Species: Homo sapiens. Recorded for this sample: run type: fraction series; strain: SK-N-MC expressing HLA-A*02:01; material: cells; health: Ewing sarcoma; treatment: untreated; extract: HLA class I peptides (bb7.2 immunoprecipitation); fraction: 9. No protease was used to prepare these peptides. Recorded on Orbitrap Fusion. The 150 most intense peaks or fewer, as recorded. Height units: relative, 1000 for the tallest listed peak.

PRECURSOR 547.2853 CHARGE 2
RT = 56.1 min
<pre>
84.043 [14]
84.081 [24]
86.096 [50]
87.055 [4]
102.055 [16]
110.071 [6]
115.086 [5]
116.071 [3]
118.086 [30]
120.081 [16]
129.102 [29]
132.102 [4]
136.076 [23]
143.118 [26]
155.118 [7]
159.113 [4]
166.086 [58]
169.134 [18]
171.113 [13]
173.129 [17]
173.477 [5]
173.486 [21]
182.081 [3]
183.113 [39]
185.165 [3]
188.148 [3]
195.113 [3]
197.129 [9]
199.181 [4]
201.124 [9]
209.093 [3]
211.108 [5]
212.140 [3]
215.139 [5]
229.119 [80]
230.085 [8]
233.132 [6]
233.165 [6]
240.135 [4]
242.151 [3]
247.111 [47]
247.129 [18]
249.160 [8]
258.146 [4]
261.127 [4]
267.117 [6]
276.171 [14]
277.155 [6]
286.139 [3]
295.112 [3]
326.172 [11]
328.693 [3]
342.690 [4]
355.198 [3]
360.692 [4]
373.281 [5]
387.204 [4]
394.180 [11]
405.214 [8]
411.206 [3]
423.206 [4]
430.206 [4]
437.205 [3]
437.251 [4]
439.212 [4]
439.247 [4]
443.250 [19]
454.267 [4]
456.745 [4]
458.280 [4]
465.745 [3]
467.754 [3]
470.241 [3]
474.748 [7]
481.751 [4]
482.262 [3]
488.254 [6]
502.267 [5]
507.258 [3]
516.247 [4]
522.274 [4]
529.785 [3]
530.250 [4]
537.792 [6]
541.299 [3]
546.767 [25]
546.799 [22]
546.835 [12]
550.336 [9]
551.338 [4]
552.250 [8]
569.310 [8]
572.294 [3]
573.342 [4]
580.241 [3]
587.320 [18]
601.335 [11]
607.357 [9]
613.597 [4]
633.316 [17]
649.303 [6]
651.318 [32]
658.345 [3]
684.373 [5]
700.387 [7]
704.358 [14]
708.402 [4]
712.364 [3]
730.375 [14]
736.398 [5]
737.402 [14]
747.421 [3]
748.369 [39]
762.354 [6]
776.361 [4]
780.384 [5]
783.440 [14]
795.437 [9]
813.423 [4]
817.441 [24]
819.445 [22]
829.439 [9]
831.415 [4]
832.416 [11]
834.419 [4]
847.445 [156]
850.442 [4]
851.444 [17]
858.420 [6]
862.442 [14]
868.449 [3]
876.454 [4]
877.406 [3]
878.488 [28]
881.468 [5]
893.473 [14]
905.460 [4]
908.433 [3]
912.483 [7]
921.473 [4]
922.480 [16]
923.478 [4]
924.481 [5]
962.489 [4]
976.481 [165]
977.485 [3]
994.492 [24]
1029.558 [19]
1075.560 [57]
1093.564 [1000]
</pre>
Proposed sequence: VM[+15.9949]FKEPVEV (very strong, 99%)
PTMs: oxidation on M2
Formula: C50H80N10O15S
Calculated mass: 1092.5525 Da
Mass error: +3.2 ppm
Cleavages seen: 8 of 8
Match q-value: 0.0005
Protein: BTB/POZ domain-containing protein 2 (BTBD2, Q9BX70)
Position in protein: 451-459
Organism: Homo sapiens
Peak labels: imm E-H2O = 84.04, imm K-NH3 = 84.08, imm E = 102.06, y1 = 118.09, imm F = 120.08, b2-CH4SO = 183.11, y2-H2O = 229.12, b2 = 247.11, y2 = 247.13, internal EPV = 326.17, internal KEP = 355.20, internal FKE-H2O = 387.20, b3 = 394.18, internal FKE = 405.21, internal M[+15.9949]FK = 423.21, y4 = 443.25, internal KEPV = 454.27, b4-CH4SO = 458.28, internal FKEP = 502.27, b4 = 522.27, internal M[+15.9949]FKE = 552.25, y5 = 572.29, b5-CH4SO = 587.32, b5 = 651.32, b6-CH4SO = 684.37, y6 = 700.39, b6 = 748.37, b7-CH4SO = 783.44, a7 = 819.45, b7 = 847.45, b8-CH4SO = 912.48, b8 = 976.48, b8 isotope = 977.49, y8 = 994.49, p = 1093.56
Probable second peptide in the scan: GLESTGIYRV, charge 2, m/z 547.80; its peaks: b2 = 171.11, y3 = 437.25, y4 = 550.34, y5 = 607.36, b7 = 658.35, y6 = 708.40, y7 = 795.44, y8 = 924.48